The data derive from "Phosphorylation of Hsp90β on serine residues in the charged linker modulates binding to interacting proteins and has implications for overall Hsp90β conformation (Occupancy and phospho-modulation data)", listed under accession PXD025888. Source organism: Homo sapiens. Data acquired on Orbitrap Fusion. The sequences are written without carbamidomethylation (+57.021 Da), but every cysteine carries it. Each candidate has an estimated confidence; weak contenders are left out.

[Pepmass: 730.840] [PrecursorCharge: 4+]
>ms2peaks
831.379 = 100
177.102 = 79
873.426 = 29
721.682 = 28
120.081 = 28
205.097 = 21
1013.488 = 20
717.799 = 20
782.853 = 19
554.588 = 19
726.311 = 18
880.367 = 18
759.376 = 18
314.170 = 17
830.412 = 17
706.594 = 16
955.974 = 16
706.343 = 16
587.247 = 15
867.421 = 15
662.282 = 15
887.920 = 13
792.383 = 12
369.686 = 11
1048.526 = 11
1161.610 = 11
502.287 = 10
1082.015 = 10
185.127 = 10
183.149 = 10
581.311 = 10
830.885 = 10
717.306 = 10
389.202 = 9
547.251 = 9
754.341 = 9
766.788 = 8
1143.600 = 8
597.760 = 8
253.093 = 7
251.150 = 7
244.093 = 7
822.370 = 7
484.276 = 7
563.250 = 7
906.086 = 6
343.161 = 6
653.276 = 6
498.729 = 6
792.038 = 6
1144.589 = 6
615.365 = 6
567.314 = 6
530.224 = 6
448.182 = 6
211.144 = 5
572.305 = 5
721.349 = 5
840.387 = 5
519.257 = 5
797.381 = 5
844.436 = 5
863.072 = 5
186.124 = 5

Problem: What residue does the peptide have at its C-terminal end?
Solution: Arginine (R)

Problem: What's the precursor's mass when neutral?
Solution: 2919.331 Da, calculated as (m/z − 1.00728) × 4.

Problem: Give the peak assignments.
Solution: [(831.379, "y(13)-H3PO4++"), (177.102, "a(2)+"), (120.081, "immonium F"), (205.097, "b(2)+"), (1013.488, "y(16)-H3PO4++"), (782.853, "y(12)-H3PO4++"), (880.367, "y(13)++"), (314.170, "y(2)+"), (706.594, "p-H3PO4++++ 13C"), (955.974, "y(15)-H3PO4++"), (706.343, "p-H3PO4++++"), (587.247, "y(13)+++"), (662.282, "y(10)-H3PO4++"), (887.920, "y(14)-H3PO4++"), (792.383, "y(18)+++ 13C"), (369.686, "y(5)++"), (1048.526, "b(9)+"), (1161.610, "b(10)+"), (502.287, "IHDK(+8.01) internal"), (1082.015, "y(17)-H3PO4++"), (185.127, "y(1)+"), (183.149, "LP-CO internal"), (581.311, "b(10)++"), (389.202, "HDK(+8.01) internal"), (547.251, "b(5)+"), (754.341, "y(17)+++"), (766.788, "y(11)-NH3++"), (1143.600, "b(10)-H2O+"), (597.760, "y(9)-H3PO4++"), (253.093, "HD internal"), (251.150, "IH internal"), (244.093, "EN internal"), (563.250, "y(8)++"), (906.086, "y(21)+++"), (343.161, "ENV internal"), (498.729, "y(7)++"), (792.038, "y(18)+++"), (1144.589, "b(10)-NH3+"), (530.224, "b(5)-NH3+"), (448.182, "b(4)+"), (211.144, "LP internal"), (572.305, "b(10)-H2O++"), (519.257, "a(5)+"), (863.072, "y(20)+++")]

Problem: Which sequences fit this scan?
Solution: GFENVIHDK(+8.01)LPLQES(+79.97)EEEER(+10.01)EER(+10.01) (firm)

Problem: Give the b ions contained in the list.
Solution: b2, b4, b5, b9 and b10.

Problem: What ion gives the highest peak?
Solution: Ion y(13)-H3PO4++ is the peak at m/z 831.379: the last 13 residues (PLQESEEEEREER), charge 2+ after loss of phosphoric acid.

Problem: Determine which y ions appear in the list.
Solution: y1, y2, y5, y7, y8, y13, y17, y18, y20 and y21.